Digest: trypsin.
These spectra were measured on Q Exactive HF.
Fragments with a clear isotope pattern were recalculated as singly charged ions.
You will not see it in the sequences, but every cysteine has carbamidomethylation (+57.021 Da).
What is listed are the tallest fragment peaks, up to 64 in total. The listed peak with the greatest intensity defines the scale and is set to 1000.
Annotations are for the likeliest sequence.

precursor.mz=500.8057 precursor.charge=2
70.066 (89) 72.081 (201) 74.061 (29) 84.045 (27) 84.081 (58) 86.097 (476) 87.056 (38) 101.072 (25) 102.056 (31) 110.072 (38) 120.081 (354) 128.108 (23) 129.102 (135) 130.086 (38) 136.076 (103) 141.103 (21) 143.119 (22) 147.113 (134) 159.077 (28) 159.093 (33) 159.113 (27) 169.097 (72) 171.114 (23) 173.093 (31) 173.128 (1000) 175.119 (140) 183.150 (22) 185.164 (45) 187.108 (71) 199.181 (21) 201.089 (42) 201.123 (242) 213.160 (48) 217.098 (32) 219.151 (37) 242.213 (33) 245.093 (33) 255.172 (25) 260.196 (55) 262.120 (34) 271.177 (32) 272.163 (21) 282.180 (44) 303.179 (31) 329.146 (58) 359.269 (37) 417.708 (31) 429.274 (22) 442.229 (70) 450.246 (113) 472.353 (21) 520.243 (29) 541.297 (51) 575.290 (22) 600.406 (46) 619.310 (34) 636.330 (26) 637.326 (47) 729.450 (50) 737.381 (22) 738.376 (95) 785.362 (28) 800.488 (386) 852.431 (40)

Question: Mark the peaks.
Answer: 72.081 -> Imm-V; 84.045 -> Imm-E-H2O; 84.081 -> Imm-K-NH3; 86.097 -> Imm-L/I; 101.072 -> Imm-Q; 102.056 -> Imm-E; 129.102 -> y1-H2O; 130.086 -> y1-NH3; 147.113 -> y1; 173.128 -> a2; 185.164 -> internal LV-CO; 201.123 -> b2; 213.160 -> internal LV; 260.196 -> y2; 272.163 -> b3; 329.146 -> internal AEQ; 359.269 -> y3; 442.229 -> internal IAEQ; 472.353 -> y4; 600.406 -> y5; 729.450 -> y6; 800.488 -> y7

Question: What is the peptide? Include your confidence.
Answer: SIAEQLVLK
Chance of being right: 99%

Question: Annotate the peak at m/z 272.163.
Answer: m/z 272.163 represents b3, namely the first 3 residues (SIA), charge 1+.

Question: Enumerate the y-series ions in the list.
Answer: y1, y2, y3, y4, y5, y6 and y7.

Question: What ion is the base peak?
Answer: At m/z 173.128: a2, corresponding to the first 2 residues (SI), charge 1+, minus CO.

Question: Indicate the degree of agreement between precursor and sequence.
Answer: With a calculated m/z of 500.8055, the error comes to +0.4 ppm.